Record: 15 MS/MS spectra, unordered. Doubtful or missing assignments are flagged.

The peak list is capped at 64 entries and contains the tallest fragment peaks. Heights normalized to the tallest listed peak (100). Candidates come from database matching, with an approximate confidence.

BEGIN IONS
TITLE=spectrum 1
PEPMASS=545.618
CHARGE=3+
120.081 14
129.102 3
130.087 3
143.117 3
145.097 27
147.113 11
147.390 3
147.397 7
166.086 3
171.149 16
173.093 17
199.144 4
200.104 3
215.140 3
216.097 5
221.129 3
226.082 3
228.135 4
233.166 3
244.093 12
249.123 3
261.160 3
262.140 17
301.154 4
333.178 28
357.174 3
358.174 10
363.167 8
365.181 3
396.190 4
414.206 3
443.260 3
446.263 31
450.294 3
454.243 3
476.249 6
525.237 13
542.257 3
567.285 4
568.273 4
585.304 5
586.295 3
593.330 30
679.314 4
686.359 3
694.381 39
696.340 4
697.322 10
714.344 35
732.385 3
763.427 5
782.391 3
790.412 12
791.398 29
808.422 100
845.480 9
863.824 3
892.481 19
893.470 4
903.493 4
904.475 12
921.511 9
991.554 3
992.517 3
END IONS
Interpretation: TAQGLNELNTFLADK, 99%
Mods: none; Intensity explained: 79%; Order taken from the database: T1-A2, L5-N6
Fragment matches: 120.081 = imm(F), 129.102 = y1-H2O, 130.087 = y1-NH3, 145.097 = a2, 147.113 = y1, 173.093 = b2, 200.104 = AQ internal, 216.097 = NT internal, 221.129 = TF-CO internal, 226.082 = NE-H2O internal, 228.135 = LN internal, 233.166 = FL-CO internal, 244.093 = NE internal, 249.123 = TF internal, 261.160 = FL internal, 262.140 = y2, 301.154 = b3, 333.178 = y3, 358.174 = b4, 363.167 = NTF internal, 446.263 = y4, 476.249 = LNTF internal, 567.285 = b6-H2O, 568.273 = b6-NH3, 585.304 = b6, 593.330 = y5, 694.381 = y6, 696.340 = b7-H2O, 697.322 = b7-NH3, 714.344 = b7, 790.412 = y7-H2O, 791.398 = y7-NH3, 808.422 = y7, 903.493 = y8-H2O, 904.475 = y8-NH3, 921.511 = y8

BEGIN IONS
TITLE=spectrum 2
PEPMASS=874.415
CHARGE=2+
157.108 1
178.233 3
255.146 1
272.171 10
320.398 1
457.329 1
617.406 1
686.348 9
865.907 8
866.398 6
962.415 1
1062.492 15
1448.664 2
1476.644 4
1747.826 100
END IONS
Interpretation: RGPSYGSLEDTPSEPR, 60%; or none of these, 40%
Fragment matches: 157.108 = y1-H2O, 255.146 = y2-NH3, 272.171 = y2, 686.348 = y6, 865.907 = precursor-NH3^2, 1062.492 = b10, 1448.664 = a14, 1476.644 = b14, 1747.826 = precursor

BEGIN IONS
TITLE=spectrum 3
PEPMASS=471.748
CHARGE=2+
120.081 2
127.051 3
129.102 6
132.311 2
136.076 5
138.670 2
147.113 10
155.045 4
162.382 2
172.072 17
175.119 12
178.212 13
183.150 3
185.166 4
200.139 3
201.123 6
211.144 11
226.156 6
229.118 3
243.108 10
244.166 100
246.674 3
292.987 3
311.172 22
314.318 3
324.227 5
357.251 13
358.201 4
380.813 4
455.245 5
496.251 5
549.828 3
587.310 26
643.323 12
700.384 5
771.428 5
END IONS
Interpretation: GNAIDDLPK, 99%
Mods: none; Intensity explained: 67%; Order taken from the database: G1-N2
Fragment matches: 129.102 = y1-H2O, 147.113 = y1, 155.045 = b2-NH3, 172.072 = b2, 183.150 = LP-CO internal, 201.123 = ID-CO internal, 211.144 = LP internal, 226.156 = y2-H2O, 229.118 = ID internal, 243.108 = b3, 244.166 = y2, 357.251 = y3, 455.245 = y4-NH3, 587.310 = y5, 700.384 = y6, 771.428 = y7

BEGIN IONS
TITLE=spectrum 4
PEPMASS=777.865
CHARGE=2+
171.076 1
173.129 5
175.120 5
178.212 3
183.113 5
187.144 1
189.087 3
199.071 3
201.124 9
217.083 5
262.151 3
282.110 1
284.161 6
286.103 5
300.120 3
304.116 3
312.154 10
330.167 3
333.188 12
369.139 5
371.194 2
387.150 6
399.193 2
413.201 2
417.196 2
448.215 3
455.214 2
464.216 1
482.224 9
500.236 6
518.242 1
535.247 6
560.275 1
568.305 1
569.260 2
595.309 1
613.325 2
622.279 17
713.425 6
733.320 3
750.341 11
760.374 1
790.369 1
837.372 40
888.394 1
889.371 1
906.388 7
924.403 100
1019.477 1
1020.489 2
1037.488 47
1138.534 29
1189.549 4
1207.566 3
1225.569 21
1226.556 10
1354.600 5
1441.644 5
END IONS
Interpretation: LSESTLSSQSSDASR, 99%
Mods: none; Intensity explained: 84%; Order taken from the database: none
Fragment matches: 171.076 = ST-H2O internal, 173.129 = a2, 175.120 = y1, 183.113 = b2-H2O, 189.087 = ST internal, 199.071 = SE-H2O internal, 201.124 = b2, 217.083 = SE internal, 262.151 = y2, 286.103 = SES-H2O internal, 304.116 = SES internal, 312.154 = b3-H2O, 330.167 = b3, 333.188 = y3, 399.193 = b4-H2O, 417.196 = b4, 448.215 = y4, 500.236 = b5-H2O, 518.242 = b5, 535.247 = y5, 613.325 = b6-H2O, 622.279 = y6, 733.320 = y7-NH3, 750.341 = y7, 837.372 = y8, 906.388 = y9-H2O, 924.403 = y9, 1019.477 = y10-H2O, 1020.489 = b10, 1037.488 = y10, 1138.534 = y11, 1207.566 = y12-H2O, 1225.569 = y12, 1354.600 = y13, 1441.644 = y14

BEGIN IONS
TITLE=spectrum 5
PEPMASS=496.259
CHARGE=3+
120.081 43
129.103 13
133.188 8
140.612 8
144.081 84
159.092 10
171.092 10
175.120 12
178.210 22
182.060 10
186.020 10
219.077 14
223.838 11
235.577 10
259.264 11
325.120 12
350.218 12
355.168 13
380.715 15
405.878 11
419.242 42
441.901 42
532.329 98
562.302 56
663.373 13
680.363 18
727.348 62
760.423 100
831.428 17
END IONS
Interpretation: VHLETM[Oxidation]PMLIMR, 99%
Mods: oxidation on M6; Intensity explained: 54%; Order taken from the database: V1-L3, E4-M6, I10-M11
Fragment matches: 175.120 = y1, 350.218 = b3, 355.168 = b6-H2O^2, 380.715 = y6^2, 419.242 = y3, 532.329 = y4, 562.302 = b5-H2O, 663.373 = y5, 727.348 = b6, 760.423 = y6

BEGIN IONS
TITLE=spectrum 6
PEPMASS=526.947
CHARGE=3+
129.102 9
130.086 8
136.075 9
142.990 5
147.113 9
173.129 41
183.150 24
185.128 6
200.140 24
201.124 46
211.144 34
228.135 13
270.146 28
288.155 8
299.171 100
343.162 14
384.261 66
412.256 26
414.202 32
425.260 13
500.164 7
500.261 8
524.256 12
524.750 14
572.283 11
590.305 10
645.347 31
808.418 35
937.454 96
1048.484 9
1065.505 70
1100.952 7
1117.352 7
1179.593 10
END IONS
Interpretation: ISSLLQEYGYHLR, 99%
Mods: none; Intensity explained: 49%; Order taken from the database: I1-S2, G9-Y10, H11-R13
Fragment matches: 136.075 = imm(Y), 173.129 = a2, 201.124 = b2, 270.146 = b3-H2O, 288.155 = b3, 425.260 = y3, 524.256 = y8-H2O^2, 524.750 = y8-NH3^2, 645.347 = y5, 808.418 = y6, 937.454 = y7, 1048.484 = y8-NH3, 1065.505 = y8

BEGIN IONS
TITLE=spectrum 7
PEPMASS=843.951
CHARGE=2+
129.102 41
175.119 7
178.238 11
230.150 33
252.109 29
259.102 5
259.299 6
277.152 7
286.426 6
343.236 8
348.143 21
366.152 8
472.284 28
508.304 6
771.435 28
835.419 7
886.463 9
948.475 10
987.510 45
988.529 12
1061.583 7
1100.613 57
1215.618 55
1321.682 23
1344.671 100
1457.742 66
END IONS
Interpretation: TKIEDLTDVAESPLR, 99%
Mods: none; Intensity explained: 70%; Order taken from the database: T1-K2, V9-E11, S12-L14
Fragment matches: 175.119 = y1, 230.150 = b2, 343.236 = b3, 472.284 = b4, 771.435 = y7, 835.419 = precursor-NH3^2, 886.463 = y8, 987.510 = y9, 1100.613 = y10, 1215.618 = b11, 1344.671 = y12, 1457.742 = y13

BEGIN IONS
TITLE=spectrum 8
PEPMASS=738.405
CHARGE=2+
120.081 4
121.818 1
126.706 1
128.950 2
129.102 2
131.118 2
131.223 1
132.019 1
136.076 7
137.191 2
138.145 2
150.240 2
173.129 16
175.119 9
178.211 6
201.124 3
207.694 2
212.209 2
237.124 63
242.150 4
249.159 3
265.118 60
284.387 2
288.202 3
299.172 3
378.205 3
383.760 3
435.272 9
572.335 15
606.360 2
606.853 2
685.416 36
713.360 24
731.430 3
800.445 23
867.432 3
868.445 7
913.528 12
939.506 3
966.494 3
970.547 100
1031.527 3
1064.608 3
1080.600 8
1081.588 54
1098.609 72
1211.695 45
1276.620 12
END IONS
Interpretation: TYIQGLDIHFIR, 99%
Mods: none; Intensity explained: 82%; Order taken from the database: T1-Y2
Fragment matches: 120.081 = imm(F), 136.076 = imm(Y), 175.119 = y1, 237.124 = a2, 242.150 = IQ internal, 265.118 = b2, 288.202 = y2, 299.172 = IQG internal, 378.205 = b3, 435.272 = y3, 572.335 = y4, 685.416 = y5, 800.445 = y6, 913.528 = y7, 970.547 = y8, 1080.600 = y9-H2O, 1081.588 = y9-NH3, 1098.609 = y9, 1211.695 = y10

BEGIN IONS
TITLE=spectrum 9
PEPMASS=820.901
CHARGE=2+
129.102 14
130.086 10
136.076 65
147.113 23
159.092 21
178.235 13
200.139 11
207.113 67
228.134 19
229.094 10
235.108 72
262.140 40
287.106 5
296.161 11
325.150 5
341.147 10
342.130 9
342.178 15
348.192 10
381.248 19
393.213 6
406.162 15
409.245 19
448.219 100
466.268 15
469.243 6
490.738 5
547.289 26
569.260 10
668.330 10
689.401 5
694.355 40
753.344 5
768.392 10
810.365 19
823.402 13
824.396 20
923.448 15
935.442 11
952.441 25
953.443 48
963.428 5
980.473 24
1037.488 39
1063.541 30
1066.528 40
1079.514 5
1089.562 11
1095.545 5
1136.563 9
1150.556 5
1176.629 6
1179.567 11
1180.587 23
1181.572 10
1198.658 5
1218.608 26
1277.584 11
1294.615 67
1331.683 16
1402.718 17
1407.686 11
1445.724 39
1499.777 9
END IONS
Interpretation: YALNNLEEFVWDK, 99%
Mods: none; Intensity explained: 47%; Order taken from the database: Y1-A2, N5-L6
Fragment matches: 129.102 = y1-H2O, 130.086 = y1-NH3, 136.076 = imm(Y), 147.113 = y1, 159.092 = imm(W), 200.139 = LN-CO internal, 207.113 = a2, 228.134 = LN internal, 229.094 = NN internal, 235.108 = b2, 262.140 = y2, 342.178 = LNN internal, 348.192 = b3, 406.162 = EEF internal, 448.219 = y3, 547.289 = y4, 694.355 = y5, 823.402 = y6, 952.441 = y7, 1179.567 = y9

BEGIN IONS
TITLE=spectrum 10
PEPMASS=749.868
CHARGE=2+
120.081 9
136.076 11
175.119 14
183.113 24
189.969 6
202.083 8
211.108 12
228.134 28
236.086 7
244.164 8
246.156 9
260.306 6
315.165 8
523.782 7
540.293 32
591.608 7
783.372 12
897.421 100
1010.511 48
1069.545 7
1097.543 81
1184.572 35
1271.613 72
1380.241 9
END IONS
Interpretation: LNSSSLNNEFFAR, 99%
Mods: none; Intensity explained: 83%; Order taken from the database: L1-N2, N8-E9
Fragment matches: 120.081 = imm(F), 175.119 = y1, 202.083 = NS internal, 211.108 = b2-NH3, 228.134 = b2, 246.156 = y2, 315.165 = b3, 540.293 = y4, 783.372 = y6, 897.421 = y7, 1010.511 = y8, 1097.543 = y9, 1184.572 = y10, 1271.613 = y11

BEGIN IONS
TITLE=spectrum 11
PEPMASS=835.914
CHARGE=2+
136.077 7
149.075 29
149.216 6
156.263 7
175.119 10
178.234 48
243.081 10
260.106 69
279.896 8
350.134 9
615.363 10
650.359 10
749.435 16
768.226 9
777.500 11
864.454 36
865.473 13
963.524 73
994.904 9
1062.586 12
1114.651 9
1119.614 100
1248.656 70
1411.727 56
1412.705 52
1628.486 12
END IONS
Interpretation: MQYEGVVDVFQTVR, 99%
Mods: none; Intensity explained: 68%; Order taken from the database: M1-Q2, F10-V13
Fragment matches: 136.077 = imm(Y), 175.119 = y1, 243.081 = b2-NH3, 260.106 = b2, 350.134 = YEG internal, 650.359 = y5, 749.435 = y6, 864.454 = y7, 963.524 = y8, 1062.586 = y9, 1119.614 = y10, 1248.656 = y11, 1411.727 = y12

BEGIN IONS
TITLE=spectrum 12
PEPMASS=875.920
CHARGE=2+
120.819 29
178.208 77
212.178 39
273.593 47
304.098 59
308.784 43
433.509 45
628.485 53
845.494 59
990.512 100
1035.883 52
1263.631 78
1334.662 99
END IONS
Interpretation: GDMIAC[Carbamidomethyl]LGEVTGESAIK, 90%
Mods: carbamidomethylation on C6; Intensity explained: 43%; Order taken from the database: G1-M3, C6-L7, G8-K17
Fragment matches: 304.098 = b3, 990.512 = y10, 1263.631 = y12, 1334.662 = y13

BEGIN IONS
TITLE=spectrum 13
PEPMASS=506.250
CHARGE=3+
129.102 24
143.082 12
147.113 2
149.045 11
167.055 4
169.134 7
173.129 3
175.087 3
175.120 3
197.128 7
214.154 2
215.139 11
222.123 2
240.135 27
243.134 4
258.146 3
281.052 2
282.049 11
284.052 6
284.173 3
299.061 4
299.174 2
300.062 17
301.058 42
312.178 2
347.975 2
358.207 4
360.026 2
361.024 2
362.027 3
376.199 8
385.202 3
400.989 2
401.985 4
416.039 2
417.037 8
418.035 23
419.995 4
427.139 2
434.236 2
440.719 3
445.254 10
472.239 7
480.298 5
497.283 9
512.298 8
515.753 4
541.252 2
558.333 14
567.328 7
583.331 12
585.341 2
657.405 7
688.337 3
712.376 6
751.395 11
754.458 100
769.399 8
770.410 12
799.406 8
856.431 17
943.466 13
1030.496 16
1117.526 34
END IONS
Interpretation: AAGSLSSSGSEASLHR, 99%
Mods: none; Intensity explained: 28%; Order taken from the database: G3-L5, S13-L14
Fragment matches: 143.082 = b2, 175.120 = y1, 240.135 = GSL-H2O internal, 258.146 = GSL internal, 312.178 = y2, 472.239 = y9^2, 512.298 = y4, 515.753 = y10^2, 583.331 = y5, 712.376 = y6, 799.406 = y7, 856.431 = y8, 943.466 = y9, 1030.496 = y10, 1117.526 = y11

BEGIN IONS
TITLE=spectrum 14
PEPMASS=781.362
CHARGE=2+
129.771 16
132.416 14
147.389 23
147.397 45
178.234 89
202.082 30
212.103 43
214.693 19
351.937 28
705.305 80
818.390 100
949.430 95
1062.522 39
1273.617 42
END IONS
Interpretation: SNSPNLMIDDEQAK, 90%
Mods: none; Intensity explained: 65%; Order taken from the database: S1-N2, P4-N5, D9-K14
Fragment matches: 202.082 = b2, 212.103 = PN internal, 705.305 = y6, 818.390 = y7, 949.430 = y8, 1062.522 = y9, 1273.617 = y11

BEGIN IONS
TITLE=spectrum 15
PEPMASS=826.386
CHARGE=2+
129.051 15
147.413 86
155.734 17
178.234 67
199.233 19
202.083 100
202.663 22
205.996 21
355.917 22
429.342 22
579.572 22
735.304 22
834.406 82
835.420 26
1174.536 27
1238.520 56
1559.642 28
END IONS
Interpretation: SNIVM[Oxidation]EQPLDM[Oxidation]GASK, 60%; or none of these, 40%
Fragment matches: 202.083 = b2, 834.406 = y8, 1174.536 = y11-CH4SO, 1238.520 = y11

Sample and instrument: Species in the dataset: Spodoptera frugiperda and Trichoplusia ni. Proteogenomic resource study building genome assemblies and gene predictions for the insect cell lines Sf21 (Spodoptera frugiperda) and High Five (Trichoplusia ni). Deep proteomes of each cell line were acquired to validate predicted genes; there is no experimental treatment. Peptides were produced with trypsin as the protease. Multiply charged fragments may be listed at their singly charged m/z, since the data were charge-deconvoluted.